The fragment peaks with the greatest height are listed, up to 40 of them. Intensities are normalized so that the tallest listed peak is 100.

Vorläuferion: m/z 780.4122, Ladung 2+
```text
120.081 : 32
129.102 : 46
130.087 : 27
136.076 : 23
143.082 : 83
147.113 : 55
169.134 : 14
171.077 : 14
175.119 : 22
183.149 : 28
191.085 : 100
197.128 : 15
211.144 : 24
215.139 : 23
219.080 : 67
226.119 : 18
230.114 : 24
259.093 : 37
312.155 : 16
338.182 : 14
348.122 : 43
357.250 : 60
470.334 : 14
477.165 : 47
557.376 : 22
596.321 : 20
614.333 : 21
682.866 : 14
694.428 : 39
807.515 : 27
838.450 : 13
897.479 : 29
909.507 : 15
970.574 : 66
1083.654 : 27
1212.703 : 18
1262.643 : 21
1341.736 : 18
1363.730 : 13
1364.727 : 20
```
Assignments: a2 = 191.085; b2 = 219.080; y8 = 970.574; y3 = 357.250; y1 = 147.113; b4 = 477.165; y1-H2O = 129.102; b3 = 348.122; y6 = 694.428; int(EE) = 259.093; int(LP-CO) = 183.149; y7 = 807.515; y9 = 1083.654; y1-NH3 = 130.087; int(LP) = 211.144; Y immonium = 136.076; y10 = 1212.703; y11 = 1341.736; int(LHS) = 338.182; y4 = 470.334
Peptide: SMEEIYLHSLPIK
Confidence in the match: very high
Competing matches: n/a
Mass error: +2.1 ppm
Intensity explained: 63%
Backbone bonds with an ion: 9 of 12
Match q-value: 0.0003
Precursor neutral mass: 1558.810 Da
Order taken from the database: S1-M2, H8-S9, P11-I12

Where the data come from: Origin (species): Sporothrix sp. The enzyme used for digestion was trypsin. The measurements used Orbitrap Exploris 480 as the mass spectrometer and HCD for fragmentation.